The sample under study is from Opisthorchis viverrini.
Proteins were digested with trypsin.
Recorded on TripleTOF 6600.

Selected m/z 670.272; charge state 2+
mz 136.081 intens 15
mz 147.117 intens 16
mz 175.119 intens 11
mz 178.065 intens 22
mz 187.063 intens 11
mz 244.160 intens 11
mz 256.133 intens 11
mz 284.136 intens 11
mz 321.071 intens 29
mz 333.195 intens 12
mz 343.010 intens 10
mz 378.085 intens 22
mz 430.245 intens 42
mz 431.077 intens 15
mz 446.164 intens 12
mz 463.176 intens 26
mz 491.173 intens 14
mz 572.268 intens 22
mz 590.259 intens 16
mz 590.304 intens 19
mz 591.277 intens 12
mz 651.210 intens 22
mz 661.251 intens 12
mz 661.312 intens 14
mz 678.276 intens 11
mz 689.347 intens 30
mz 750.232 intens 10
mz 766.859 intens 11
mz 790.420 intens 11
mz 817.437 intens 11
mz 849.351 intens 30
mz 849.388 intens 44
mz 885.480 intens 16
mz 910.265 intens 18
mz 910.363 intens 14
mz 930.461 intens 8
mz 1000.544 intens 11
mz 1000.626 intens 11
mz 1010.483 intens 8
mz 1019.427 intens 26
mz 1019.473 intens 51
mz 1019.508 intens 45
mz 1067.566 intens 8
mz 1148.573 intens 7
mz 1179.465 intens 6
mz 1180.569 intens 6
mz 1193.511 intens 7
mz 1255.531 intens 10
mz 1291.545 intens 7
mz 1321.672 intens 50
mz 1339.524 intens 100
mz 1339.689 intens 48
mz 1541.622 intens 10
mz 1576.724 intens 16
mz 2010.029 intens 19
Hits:
#1 C[Carbamidomethyl]C[Carbamidomethyl]GLC[Carbamidomethyl]VC[Carbamidomethyl]PWK 0.99
Modified residues: carbamidomethylation on C1, carbamidomethylation on C2, carbamidomethylation on C5 and carbamidomethylation on C7 | Chemical formula: C55H86N16O15S4 | Calculated mass: 1338.5341 Da | Matched intensity: 28% | Bond coverage: 7 of 9 | Order taken from the database: V6-C7, W9-K10
Fragment ions:
mz,ion
321.07,b2
333.20,y2
378.09,b3
430.25,y3
491.17,b4
572.27,y4-H2O
590.26,y9++
651.21,b5
689.35,y5
849.39,y6
1019.47,y8